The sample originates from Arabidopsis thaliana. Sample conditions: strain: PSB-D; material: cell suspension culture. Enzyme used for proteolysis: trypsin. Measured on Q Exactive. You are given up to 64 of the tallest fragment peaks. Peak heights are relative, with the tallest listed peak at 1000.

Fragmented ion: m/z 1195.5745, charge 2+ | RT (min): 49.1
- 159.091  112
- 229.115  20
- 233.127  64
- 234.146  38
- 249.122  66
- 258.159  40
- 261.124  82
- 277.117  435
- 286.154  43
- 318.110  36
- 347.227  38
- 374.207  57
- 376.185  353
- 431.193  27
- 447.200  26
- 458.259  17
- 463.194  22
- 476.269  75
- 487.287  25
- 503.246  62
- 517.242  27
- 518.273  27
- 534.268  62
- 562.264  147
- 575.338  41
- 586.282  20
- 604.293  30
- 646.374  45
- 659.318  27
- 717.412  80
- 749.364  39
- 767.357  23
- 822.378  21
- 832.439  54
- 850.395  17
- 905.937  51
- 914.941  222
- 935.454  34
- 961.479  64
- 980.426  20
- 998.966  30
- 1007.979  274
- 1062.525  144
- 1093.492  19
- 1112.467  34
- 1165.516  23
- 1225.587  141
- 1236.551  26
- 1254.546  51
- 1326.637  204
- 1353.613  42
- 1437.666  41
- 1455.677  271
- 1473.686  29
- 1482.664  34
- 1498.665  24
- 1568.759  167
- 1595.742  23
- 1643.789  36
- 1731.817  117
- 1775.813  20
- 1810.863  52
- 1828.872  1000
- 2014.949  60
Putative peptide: FEVWPYLETYTEDAAVELSK [confident]
Mods: none
Elemental formula: C112H160N22O36
Monoisotopic mass: 2389.1366 Da
Precursor error: -0.9 ppm
Share of listed intensity explained: 89%
Backbone bonds with an ion: 17 of 19
Neutral mass: 2389.134 Da
Residues the ladder does not order: F1-E2, S19-K20
Assigned peaks:
* 159.091 = imm. W
* 229.115 = int(EV)
* 233.127 = int(PY-CO)
* 234.146 = y2
* 249.122 = a2
* 258.159 = int(VW-CO)
* 261.124 = int(PY)
* 277.117 = b2
* 286.154 = int(VW)
* 347.227 = y3
* 374.207 = int(PYL)
* 376.185 = b3
* 447.200 = int(WPY)
* 458.259 = y4-H2O
* 476.269 = y4
* 503.246 = int(PYLE)
* 534.268 = a4
* 562.264 = b4
* 575.338 = y5
* 604.293 = y11-H2O(2+)
* 646.374 = y6
* 659.318 = b5
* 717.412 = y7
* 767.357 = int(PYLETY)
* 822.378 = b6
* 832.439 = y8
* 905.937 = y16-H2O(2+)
* 914.941 = y16(2+)
* 935.454 = b7
* 961.479 = y9
* 998.966 = y17-H2O(2+)
* 1007.979 = y17(2+)
* 1062.525 = y10
* 1225.587 = y11
* 1326.637 = y12
* 1437.666 = y13-H2O
* 1455.677 = y13
* 1568.759 = y14
* 1731.817 = y15
* 1810.863 = y16-H2O
* 1828.872 = y16
* 2014.949 = y17